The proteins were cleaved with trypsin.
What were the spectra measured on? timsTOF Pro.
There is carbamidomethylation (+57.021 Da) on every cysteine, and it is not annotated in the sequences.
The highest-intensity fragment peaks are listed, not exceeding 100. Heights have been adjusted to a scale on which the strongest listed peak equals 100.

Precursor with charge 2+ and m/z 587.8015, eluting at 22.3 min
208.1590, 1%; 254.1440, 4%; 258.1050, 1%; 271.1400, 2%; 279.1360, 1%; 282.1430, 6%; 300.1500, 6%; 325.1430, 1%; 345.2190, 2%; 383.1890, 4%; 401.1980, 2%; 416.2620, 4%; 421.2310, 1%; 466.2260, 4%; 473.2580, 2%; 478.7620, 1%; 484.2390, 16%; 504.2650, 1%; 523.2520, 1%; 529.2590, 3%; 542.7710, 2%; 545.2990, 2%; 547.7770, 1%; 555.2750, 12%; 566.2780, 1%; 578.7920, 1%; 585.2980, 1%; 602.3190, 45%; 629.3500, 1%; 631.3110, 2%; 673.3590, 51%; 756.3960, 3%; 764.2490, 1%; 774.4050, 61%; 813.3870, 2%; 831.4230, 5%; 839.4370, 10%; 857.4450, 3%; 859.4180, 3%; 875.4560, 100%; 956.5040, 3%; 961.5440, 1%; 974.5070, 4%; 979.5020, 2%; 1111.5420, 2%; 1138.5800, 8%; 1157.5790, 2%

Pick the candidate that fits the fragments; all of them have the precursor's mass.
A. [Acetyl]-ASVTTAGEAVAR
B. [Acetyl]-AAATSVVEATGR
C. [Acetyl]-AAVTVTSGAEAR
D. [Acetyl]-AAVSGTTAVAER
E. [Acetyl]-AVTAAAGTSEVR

[Acetyl]-ASVTTAGEAVAR, candidate A. Matching the b and y ions to the spectrum gives 9 for A, 0 for B, 0 for C, 2 for D and 0 for E.

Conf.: 99%
Assigned peaks: internal AGE (258.1050); b3-H2O (282.1430); b3 (300.1500); y3 (345.2190); b4-H2O (383.1890); b4 (401.1980); y4 (416.2620); y10-H2O(2+) (478.7620); b5-H2O (484.2390); y5 (545.2990); b6-H2O (555.2750); parent-H2O(2+) (578.7920); y6-NH3 (585.2980); y6 (602.3190); y7 (673.3590); y8-H2O (756.3960); y8 (774.4050); y9-H2O (857.4450); y9 (875.4560); y10-H2O (956.5040); y10 (974.5070)